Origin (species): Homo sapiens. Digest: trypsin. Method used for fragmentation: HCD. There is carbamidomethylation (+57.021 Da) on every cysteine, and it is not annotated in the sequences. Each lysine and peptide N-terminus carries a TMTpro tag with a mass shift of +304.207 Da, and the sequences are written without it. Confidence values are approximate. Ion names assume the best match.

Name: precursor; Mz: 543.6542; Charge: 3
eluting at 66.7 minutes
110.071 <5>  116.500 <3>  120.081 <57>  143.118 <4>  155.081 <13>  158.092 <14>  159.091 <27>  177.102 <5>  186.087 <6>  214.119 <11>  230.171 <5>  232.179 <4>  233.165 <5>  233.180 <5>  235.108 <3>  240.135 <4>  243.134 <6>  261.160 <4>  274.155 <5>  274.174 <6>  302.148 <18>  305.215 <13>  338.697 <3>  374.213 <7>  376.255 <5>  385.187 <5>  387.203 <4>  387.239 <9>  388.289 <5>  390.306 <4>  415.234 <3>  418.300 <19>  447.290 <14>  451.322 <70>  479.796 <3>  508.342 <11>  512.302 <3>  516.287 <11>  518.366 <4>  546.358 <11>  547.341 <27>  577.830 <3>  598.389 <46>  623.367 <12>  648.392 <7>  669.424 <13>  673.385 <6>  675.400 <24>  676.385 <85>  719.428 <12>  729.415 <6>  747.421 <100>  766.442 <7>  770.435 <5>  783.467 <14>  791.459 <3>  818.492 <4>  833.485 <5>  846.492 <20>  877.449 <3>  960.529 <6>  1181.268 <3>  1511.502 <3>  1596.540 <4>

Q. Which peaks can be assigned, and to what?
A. 451.322 -> y1+ | 598.389 -> y2+ | 669.424 -> y3+ | 783.467 -> y4+ | 418.300 -> b1+ | 547.341 -> b2+ | 676.385 -> b3+ | 747.421 -> b4+ | 846.492 -> b5+ | 960.529 -> b6+ | 766.442 -> y4-NH3+ | 729.415 -> b4-H2O+ | 390.306 -> a1+ | 648.392 -> a3+ | 719.428 -> a4+ | 818.492 -> a5+ | 158.092 -> int. NA-CO | 186.087 -> int. NA | 214.119 -> int. VN | 120.081 -> imm F | 305.215 -> whole tag

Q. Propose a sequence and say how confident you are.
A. IEEAVNAFK
ID confidence: 99%
Other possibilities: none close